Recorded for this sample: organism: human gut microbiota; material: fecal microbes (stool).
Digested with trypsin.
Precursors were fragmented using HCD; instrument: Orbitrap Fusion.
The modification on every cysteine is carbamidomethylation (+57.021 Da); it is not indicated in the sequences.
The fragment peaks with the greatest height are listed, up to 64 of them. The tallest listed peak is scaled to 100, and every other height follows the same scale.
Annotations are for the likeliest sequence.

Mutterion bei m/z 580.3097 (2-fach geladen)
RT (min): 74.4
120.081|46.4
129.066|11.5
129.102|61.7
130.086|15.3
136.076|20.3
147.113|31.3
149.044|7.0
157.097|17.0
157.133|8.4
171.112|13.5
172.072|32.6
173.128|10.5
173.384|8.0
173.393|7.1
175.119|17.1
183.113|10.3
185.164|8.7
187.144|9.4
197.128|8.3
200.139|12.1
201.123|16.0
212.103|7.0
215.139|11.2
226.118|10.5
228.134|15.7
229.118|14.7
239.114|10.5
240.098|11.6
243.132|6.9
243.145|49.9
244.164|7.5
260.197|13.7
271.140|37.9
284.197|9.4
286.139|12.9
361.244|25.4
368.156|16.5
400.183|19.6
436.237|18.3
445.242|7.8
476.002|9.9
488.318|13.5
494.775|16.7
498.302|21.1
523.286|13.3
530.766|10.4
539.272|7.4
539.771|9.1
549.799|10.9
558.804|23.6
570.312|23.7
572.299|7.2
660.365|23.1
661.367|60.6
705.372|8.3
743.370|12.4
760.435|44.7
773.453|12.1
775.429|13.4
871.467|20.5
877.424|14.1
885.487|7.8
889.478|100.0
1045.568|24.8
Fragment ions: y1-H2O = 129.102 | y1-NH3 = 130.086 | imm. Y = 136.076 | y1 = 147.113 | int GV = 157.097 | b2 = 172.072 | int TL-CO = 187.144 | int TL-H2O = 197.128 | int VE-CO = 201.123 | int TL = 215.139 | int VE = 229.118 | int HT = 239.114 | a3 = 243.145 | y2 = 260.197 | b3 = 271.140 | int GVE = 286.139 | y3 = 361.244 | b4 = 400.183 | y7-H2O++ = 436.237 | y7++ = 445.242 | y8++ = 494.775 | y4 = 498.302 | y9++ = 523.286 | y5 = 661.367 | y6 = 760.435 | y7-H2O = 871.467 | y7 = 889.478 | y9 = 1045.568
Ranking:
#1 (carb)-AGVEVYHTLK	90%
PTMs: carbamylation on the N-terminus | Chemical formula: C52H82N14O16 | Precursor error: +1.3 ppm | Intensity explained: 62% | Bond coverage: 9 of 9 | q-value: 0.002 | Stretches of unproven order: none